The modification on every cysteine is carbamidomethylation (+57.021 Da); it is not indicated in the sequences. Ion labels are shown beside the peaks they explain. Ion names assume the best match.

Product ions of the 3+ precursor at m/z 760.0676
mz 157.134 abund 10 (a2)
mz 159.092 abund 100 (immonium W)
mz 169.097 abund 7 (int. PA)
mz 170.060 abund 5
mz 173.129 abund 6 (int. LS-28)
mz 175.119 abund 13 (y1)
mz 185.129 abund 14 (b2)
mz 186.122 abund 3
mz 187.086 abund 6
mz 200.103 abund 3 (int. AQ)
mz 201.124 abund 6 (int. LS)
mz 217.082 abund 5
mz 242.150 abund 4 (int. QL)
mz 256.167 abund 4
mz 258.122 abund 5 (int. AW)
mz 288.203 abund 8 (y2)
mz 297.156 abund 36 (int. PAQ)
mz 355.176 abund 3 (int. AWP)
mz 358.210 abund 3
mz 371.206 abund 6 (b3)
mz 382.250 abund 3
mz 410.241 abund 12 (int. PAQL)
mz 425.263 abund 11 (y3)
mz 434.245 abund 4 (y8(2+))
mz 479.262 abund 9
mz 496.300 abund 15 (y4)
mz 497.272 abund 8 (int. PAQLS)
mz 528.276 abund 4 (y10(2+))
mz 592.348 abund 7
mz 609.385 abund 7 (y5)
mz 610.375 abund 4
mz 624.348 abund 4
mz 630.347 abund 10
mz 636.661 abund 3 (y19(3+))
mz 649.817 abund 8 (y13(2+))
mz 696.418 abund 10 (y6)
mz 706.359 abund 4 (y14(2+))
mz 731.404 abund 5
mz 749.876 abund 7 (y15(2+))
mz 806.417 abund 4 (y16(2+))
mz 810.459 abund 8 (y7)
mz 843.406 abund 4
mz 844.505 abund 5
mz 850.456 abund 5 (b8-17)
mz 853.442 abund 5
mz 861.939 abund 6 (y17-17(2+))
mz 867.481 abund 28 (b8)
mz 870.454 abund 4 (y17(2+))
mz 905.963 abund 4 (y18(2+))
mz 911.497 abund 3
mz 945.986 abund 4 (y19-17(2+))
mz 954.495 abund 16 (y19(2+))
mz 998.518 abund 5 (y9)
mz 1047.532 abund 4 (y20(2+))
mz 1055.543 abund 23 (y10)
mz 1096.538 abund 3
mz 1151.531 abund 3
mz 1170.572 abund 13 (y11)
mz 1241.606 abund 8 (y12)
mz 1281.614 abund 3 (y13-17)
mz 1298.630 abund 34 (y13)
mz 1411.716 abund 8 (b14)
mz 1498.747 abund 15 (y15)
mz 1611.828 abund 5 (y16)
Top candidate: IAWPAQLSIGADGMGNSLAHIR (90%)
Mods: none
Error: +5.3 ppm
Backbone bonds with an ion: 20 of 21
Species: Frankia alni
Measured neutral mass: 2277.181 Da
Stretches of unproven order: I1-A2

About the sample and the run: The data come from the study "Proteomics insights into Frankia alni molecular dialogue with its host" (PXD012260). The sample was prepared from Frankia alni ACN14a. Sample conditions: strain: ACN14a. Protease used: trypsin. MS instrument: Q Exactive.